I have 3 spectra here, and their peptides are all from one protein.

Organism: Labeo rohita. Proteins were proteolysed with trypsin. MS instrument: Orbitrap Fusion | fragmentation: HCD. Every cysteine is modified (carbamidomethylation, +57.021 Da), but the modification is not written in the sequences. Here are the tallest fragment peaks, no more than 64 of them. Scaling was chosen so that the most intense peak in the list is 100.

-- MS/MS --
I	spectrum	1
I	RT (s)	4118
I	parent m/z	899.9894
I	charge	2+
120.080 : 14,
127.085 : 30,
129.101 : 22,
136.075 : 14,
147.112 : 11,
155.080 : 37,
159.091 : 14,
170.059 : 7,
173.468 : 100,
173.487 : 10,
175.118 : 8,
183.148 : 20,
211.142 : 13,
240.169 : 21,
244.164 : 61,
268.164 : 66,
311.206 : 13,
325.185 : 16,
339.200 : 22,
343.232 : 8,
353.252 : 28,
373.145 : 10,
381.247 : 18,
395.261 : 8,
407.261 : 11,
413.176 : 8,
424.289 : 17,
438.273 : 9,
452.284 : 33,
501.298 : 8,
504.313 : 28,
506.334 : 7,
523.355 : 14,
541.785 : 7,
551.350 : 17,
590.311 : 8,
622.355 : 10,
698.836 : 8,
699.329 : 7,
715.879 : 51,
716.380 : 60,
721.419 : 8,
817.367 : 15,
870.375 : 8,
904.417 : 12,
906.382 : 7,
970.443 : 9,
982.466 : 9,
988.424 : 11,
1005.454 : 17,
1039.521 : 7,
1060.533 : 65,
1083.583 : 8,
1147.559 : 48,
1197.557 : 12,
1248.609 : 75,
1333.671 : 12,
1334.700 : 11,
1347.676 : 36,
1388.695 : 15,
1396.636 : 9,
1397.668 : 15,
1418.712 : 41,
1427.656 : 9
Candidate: GPIIAVTSPNNSFSAVPK - confident
Fragment assignments: 120.080 (imm. F), 127.085 (a2), 129.101 (y1-H2O), 147.112 (y1), 155.080 (b2), 183.148 (int PI-CO), 211.142 (int PI), 240.169 (a3), 244.164 (y2), 268.164 (b3), 343.232 (y3), 353.252 (a4), 381.247 (b4), 395.261 (int PIIA), 413.176 (int SPNN), 424.289 (a5), 452.284 (b5), 501.298 (y5), 523.355 (a6), 551.350 (b6), 721.419 (b8-H2O), 1060.533 (y10), 1147.559 (y11), 1248.609 (y12), 1347.676 (y13), 1418.712 (y14)

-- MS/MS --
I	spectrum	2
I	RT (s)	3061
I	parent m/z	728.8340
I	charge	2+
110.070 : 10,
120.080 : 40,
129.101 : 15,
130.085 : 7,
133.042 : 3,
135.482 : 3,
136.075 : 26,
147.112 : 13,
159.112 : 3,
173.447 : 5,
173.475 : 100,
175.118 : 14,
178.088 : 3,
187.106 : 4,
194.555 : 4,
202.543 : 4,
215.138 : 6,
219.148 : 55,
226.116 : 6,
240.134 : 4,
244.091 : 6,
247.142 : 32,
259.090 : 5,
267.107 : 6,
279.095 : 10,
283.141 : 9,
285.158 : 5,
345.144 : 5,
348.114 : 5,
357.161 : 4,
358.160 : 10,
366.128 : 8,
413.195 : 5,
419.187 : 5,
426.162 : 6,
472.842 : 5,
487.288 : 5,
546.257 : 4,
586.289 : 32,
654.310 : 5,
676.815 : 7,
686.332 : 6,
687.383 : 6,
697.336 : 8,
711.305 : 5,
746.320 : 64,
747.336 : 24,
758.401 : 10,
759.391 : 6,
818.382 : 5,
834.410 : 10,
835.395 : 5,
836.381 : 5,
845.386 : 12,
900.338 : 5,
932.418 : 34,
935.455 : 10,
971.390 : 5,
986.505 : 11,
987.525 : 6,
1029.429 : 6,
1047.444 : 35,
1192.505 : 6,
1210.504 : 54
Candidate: VFYDSVCGPQER - confident
Fragment assignments: 120.080 (imm. F), 133.042 (imm. C(cam)), 136.075 (imm. Y), 159.112 (int SV-CO), 175.118 (y1), 187.106 (int SV), 219.148 (a2), 226.116 (int PQ), 247.142 (b2), 279.095 (int YD), 348.114 (int YDS-H2O), 366.128 (int YDS), 426.162 (int FYD), 586.289 (y5), 746.320 (y6), 845.386 (y7), 932.418 (y8), 1029.429 (y9-H2O), 1047.444 (y9), 1192.505 (y10-H2O), 1210.504 (y10)

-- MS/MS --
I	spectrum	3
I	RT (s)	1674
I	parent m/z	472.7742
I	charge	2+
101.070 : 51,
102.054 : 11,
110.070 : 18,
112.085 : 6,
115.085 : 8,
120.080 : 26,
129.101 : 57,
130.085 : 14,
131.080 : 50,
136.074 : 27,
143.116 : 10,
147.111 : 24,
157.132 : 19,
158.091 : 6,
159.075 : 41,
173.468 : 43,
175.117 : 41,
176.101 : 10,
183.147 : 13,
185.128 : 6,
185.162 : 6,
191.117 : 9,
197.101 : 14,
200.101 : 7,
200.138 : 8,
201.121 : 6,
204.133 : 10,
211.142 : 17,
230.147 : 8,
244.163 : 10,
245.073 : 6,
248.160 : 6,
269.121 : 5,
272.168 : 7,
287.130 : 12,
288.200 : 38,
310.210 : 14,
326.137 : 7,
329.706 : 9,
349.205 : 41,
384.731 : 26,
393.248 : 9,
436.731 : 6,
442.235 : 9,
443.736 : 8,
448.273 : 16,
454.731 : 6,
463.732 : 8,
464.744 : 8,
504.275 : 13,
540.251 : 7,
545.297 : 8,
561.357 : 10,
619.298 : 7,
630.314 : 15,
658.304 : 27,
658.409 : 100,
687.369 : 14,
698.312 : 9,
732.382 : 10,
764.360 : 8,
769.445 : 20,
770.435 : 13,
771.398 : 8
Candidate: SAQPLVTTK - confident
Fragment assignments: 101.070 (imm. Q), 129.101 (y1-H2O), 130.085 (y1-NH3), 131.080 (a2), 147.111 (y1), 159.075 (b2), 230.147 (y2-H2O), 248.160 (y2), 269.121 (b3-H2O), 287.130 (b3), 310.210 (int PLV), 329.706 (y6++), 349.205 (y3), 384.731 (y7-H2O++), 448.273 (y4), 561.357 (y5), 658.409 (y6), 769.445 (y7-NH3)

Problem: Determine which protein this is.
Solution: Synaptopodin-2 (H4Q32_005278, A0ABQ8N0C9).

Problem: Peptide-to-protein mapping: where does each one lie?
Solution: VFYDSVCGPQER (743-754), GPIIAVTSPNNSFSAVPK (755-772), SAQPLVTTK (783-791).

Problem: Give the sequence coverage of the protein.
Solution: Residue count: 39 covered of 819 total (5%).